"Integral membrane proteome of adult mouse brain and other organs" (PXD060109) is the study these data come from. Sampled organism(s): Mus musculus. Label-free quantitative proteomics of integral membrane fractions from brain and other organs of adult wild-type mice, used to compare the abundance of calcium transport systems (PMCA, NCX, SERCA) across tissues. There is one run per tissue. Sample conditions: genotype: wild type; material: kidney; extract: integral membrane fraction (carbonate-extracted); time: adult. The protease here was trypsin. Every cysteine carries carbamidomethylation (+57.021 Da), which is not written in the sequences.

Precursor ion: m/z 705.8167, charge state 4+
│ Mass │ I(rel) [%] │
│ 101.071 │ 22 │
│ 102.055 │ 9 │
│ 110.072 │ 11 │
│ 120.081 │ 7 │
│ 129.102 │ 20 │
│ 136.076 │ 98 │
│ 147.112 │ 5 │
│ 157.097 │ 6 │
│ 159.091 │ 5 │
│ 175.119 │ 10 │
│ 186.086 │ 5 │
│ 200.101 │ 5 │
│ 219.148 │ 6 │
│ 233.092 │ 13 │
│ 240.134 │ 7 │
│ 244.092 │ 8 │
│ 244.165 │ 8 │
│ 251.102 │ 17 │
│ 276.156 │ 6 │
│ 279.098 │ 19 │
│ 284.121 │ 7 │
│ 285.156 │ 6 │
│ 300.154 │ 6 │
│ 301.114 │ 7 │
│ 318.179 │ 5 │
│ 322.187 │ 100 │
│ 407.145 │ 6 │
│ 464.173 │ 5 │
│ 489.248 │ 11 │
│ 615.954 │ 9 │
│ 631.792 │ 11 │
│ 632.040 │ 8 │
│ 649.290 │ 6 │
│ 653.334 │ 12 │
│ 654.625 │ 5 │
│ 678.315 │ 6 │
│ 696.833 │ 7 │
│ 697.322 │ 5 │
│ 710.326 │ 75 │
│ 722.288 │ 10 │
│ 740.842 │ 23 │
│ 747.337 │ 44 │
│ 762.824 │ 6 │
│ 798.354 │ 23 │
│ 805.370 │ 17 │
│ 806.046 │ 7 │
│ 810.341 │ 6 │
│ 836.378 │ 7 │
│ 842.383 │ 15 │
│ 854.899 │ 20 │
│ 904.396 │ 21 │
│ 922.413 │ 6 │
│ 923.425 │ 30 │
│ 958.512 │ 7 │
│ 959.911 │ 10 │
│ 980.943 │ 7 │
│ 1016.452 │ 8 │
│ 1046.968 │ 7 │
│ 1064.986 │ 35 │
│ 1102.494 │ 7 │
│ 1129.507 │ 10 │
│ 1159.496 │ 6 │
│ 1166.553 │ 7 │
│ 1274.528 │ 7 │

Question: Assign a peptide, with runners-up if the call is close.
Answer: YDQGVEPADHLDGSTEEQRQQDFR
Chance of being right: 0.99
Alternatives: none in contention

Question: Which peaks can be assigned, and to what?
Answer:
322.187,y2+
136.076,Imm-Y
710.326,y18+++
1064.986,y18++
923.425,y15++
740.842,y12++
798.354,y13++
101.071,Imm-Q
129.102,internal-GV-CO
854.899,y14++
279.098,b2+
251.102,a2+
805.370,y21+++
489.248,y7++
110.072,Imm-H
175.119,y1+
1129.507,y19++
615.954,y15+++
102.055,Imm-E
1016.452,y17++
244.092,internal-DQ
301.114,internal-DQG
980.943,y16++
120.081,Imm-F
157.097,internal-GV
649.290,internal-PADHLD
285.156,internal-QGV
464.173,b4+
186.086,internal-QG

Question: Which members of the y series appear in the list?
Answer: y1, y2, y7, y12, y13, y14, y15, y16, y17, y18, y19 and y21.

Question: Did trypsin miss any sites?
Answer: 1, namely after R19.

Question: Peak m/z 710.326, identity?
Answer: Assignment for m/z 710.326: y18+++, i.e. the last 18 residues (PADHLDGSTEEQRQQDFR), charge 3+.